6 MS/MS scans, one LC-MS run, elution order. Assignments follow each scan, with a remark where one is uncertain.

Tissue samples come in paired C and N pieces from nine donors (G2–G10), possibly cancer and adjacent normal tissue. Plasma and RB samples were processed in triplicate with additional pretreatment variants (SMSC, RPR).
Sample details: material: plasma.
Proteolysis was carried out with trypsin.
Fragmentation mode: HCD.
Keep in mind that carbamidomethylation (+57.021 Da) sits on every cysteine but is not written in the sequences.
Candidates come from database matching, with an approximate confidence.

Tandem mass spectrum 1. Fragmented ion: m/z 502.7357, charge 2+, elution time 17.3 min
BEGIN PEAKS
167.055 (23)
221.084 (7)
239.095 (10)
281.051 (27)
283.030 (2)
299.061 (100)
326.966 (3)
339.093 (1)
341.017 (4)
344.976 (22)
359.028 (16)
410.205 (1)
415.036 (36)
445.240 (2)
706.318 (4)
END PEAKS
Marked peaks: none made
Peptide: VDNALQSGNS - weak

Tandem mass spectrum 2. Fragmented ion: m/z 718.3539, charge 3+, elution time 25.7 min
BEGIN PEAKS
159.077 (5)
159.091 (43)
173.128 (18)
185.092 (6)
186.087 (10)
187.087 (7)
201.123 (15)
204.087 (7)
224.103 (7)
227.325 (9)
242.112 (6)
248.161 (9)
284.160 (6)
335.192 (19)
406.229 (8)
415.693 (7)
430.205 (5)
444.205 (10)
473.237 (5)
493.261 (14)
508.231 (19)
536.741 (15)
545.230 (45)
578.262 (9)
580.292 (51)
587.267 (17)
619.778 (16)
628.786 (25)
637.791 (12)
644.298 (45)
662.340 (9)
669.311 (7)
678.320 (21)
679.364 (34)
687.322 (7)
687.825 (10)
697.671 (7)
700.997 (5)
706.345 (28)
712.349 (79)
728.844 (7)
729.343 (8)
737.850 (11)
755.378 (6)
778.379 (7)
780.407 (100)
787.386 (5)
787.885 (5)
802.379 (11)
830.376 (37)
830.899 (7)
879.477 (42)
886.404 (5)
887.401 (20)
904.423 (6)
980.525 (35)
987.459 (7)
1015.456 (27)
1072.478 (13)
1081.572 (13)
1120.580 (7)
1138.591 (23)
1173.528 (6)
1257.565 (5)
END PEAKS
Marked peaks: none made
Peptide: unassigned

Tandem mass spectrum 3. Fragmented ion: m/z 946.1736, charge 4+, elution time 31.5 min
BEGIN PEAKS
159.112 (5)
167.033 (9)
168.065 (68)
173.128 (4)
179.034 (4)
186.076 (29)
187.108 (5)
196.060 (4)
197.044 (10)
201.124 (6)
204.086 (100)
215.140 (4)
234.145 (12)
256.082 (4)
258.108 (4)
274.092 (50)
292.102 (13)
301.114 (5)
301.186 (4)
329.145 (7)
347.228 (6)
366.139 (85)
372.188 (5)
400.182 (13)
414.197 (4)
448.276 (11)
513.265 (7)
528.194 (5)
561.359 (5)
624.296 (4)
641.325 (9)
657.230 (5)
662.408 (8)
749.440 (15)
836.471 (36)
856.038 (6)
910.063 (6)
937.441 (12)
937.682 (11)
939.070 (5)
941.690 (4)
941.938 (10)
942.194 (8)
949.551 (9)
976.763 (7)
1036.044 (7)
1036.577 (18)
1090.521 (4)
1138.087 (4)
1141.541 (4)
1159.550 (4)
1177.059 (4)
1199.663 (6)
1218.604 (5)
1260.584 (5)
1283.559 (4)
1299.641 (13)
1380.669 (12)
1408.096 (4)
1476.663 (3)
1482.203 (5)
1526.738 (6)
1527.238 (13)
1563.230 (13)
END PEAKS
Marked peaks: 234.145 -> y2 | 347.228 -> y3 | 448.276 -> y4 | 561.359 -> y5 | 662.408 -> y6 | 749.440 -> y7 | 836.471 -> y8 | 949.551 -> y9 | 1036.577 -> y10 | 329.145 -> b3 | 400.182 -> b4 | 513.265 -> b5 | 641.325 -> b6 | 624.296 -> b6-NH3 | 187.108 -> a2 | 372.188 -> a4 | 301.114 -> internal DNA | 414.197 -> internal DNAL
Peptide: VDNALQSGNSQES(ph)VTEQDS(ph)KDSTYSLSSTLTLSK with an M+2 precursor - very weak; VDNALQSGNS(ph)QES(ph)VTEQDSKDSTYSLSSTLTLSK with an M+2 precursor - very weak; VDNALQSGNS(ph)QESVTEQDS(ph)KDSTYSLSSTLTLSK with an M+2 precursor - very weak; VDNALQSGNSQES(ph)VTEQDSKDS(ph)TYSLSSTLTLSK with an M+2 precursor - very weak
Same sequence; the site is what is uncertain.

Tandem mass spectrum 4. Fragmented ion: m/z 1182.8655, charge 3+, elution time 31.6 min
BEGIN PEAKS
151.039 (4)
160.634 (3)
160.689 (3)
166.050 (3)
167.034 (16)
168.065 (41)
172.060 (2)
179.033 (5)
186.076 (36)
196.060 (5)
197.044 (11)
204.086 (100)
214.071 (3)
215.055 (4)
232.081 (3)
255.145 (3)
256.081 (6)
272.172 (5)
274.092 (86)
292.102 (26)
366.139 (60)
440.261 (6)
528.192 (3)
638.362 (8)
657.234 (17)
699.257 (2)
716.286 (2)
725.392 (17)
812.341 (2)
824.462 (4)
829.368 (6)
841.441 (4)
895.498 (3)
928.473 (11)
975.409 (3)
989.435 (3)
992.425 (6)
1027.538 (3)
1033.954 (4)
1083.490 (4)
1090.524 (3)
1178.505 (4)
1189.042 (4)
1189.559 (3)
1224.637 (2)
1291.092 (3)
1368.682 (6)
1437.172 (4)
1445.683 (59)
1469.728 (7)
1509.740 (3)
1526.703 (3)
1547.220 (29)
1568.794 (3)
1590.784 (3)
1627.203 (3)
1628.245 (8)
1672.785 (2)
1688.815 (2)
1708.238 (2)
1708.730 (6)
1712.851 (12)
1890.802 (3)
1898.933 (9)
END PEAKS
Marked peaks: 272.172 -> y2 | 440.261 -> y4 | 638.362 -> y6 | 725.392 -> y7 | 824.462 -> y8 | 895.498 -> y9 | 1224.637 -> y12 | 1368.682 -> y14 | 1469.728 -> y15 | 1568.794 -> y16 | 1712.851 -> y18 | 1898.933 -> y19 | 255.145 -> y2-NH3 | 1708.238 -> y32-NH3++ | 1708.730 -> y32-NH3++ isotope
Peptide: NLMAM(ox)AQETGDNLY(ph)WGSVTGSQSNAVSPTPAPR - weak; NLM(ox)AMAQETGDNLY(ph)WGSVTGSQSNAVSPTPAPR - weak; NLM(ox)AMAQET(ph)GDNLYWGSVTGSQSNAVSPTPAPR - very weak
Same sequence; the site is what is uncertain.

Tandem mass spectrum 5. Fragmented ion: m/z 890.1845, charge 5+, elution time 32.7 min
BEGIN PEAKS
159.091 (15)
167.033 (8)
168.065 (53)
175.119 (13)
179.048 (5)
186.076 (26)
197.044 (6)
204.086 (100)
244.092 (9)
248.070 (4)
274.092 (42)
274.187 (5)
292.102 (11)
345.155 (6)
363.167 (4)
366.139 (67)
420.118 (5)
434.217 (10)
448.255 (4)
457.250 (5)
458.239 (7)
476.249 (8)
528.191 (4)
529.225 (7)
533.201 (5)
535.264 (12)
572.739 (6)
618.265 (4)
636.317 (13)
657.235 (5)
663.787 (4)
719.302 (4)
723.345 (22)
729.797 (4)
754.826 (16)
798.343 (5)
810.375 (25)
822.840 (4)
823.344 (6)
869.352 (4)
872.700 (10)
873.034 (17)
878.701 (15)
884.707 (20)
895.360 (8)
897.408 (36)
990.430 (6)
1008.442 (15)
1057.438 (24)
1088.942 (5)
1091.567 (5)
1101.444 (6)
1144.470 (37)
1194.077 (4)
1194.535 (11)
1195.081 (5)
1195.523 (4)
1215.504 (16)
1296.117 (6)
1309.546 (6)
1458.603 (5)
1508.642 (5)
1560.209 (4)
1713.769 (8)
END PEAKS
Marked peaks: 175.119 -> y1 | 363.167 -> b4 | 476.249 -> b5 | 895.360 -> b9 | 1008.442 -> b10 | 1194.535 -> b11 | 1309.546 -> b12 | 1508.642 -> b14 | 798.343 -> y13-H2O++ | 345.155 -> b4-H2O | 458.239 -> b5-H2O | 618.265 -> b6-H2O | 990.430 -> b10-H2O | 448.255 -> a5 | 159.091 -> imm W
Peptide: FGGTICSGDIWDQASCSSSTTCVRQAQCGQDFQCKETGR with an M+1 precursor - weak

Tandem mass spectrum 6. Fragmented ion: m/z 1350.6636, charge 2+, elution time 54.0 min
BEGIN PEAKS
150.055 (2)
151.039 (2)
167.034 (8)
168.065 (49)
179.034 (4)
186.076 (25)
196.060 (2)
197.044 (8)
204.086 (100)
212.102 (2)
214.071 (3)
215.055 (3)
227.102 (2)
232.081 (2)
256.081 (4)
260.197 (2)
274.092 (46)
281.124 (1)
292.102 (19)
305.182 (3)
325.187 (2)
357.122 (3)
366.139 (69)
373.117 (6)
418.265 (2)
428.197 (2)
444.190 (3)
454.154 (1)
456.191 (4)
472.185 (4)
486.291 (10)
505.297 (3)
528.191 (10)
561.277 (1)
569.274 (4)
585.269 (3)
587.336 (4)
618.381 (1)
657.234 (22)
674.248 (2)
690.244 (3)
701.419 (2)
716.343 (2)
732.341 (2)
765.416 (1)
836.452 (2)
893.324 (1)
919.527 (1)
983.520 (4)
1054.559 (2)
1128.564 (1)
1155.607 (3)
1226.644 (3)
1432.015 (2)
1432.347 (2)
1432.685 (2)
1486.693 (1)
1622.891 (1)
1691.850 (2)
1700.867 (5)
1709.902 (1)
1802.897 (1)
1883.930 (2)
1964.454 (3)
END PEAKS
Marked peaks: 305.182 -> y3 | 418.265 -> y4 | 505.297 -> y5 | 618.381 -> y6 | 765.416 -> y7 | 836.452 -> y8 | 983.520 -> y9 | 1054.559 -> y10 | 1155.607 -> y11 | 1226.644 -> y12 | 1622.891 -> y16 | 1709.902 -> y17 | 701.419 -> y7-CH4SO | 919.527 -> y9-CH4SO
Peptide: S(ph)NSTNIFFSPVSIATAFAM(ox)LSLGTK - moderate; SNSTNIFFS(ph)PVSIATAFAM(ox)LSLGTK - very weak
Same sequence; the site is what is uncertain.